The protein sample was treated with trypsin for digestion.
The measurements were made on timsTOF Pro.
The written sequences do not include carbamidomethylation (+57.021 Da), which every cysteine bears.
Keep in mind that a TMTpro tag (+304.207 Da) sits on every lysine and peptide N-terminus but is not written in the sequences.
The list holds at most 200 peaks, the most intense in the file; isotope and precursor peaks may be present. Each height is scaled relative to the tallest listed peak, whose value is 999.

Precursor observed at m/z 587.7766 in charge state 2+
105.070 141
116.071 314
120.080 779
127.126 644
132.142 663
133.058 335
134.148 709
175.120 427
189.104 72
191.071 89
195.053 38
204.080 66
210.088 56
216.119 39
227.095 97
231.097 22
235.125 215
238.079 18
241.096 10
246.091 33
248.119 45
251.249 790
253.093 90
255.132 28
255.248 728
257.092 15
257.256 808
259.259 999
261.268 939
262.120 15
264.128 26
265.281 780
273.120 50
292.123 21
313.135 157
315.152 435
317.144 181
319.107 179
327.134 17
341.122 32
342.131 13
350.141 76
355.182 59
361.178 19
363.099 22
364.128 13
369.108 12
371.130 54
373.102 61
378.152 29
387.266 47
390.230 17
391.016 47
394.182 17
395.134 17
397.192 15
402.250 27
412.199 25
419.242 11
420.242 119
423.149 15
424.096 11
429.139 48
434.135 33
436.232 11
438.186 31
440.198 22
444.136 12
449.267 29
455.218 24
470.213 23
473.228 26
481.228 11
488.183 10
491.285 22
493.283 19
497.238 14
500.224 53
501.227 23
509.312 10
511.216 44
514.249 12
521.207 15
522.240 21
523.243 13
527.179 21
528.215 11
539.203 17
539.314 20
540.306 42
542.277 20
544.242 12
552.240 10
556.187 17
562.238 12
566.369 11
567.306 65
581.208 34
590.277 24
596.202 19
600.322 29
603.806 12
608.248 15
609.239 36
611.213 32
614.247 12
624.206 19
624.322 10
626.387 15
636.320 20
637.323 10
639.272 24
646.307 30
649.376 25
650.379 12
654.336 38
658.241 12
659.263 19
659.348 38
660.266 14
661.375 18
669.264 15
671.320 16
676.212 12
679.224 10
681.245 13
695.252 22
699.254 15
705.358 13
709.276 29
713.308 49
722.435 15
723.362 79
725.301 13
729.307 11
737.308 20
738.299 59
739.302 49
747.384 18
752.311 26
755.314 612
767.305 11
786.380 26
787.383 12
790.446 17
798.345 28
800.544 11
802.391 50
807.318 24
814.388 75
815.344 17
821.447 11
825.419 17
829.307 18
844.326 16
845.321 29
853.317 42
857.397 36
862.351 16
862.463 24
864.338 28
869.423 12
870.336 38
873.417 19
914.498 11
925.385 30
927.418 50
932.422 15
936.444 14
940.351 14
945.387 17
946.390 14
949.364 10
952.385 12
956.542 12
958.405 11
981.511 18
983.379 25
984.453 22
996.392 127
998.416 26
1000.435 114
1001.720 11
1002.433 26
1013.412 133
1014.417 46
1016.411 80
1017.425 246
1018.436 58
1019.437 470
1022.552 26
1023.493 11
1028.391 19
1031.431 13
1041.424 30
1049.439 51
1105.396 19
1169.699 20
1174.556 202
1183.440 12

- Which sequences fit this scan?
  1) DFSCADR: probable

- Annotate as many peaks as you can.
  120.080 F immonium, 134.148 reporter, 132.142 reporter, 127.126 reporter, 755.314 y6, 175.120 y1, 1174.556 p, 420.242 b1, 1000.435 b6, 814.388 b4, 567.306 b2, 738.299 y6-NH3, 273.120 y2-NH3, 739.302 y6-NH3 M+1, 654.336 b3, 786.380 a4, 539.314 a2, 636.320 b3-H2O, 737.308 y6-H2O, 361.178 y3, 521.207 y4, 608.248 y5, 787.383 a4 M+1, 637.323 b3-H2O M+1

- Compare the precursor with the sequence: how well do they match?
  Calculated m/z: 587.7777; error: -1.9 ppm.

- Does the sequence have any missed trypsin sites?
  Zero missed sites.

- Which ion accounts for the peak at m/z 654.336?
  m/z 654.336 is labelled b3, which refers to the first 3 residues (DFS), charge 1+.

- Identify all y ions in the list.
  y1, y3, y4, y5 and y6.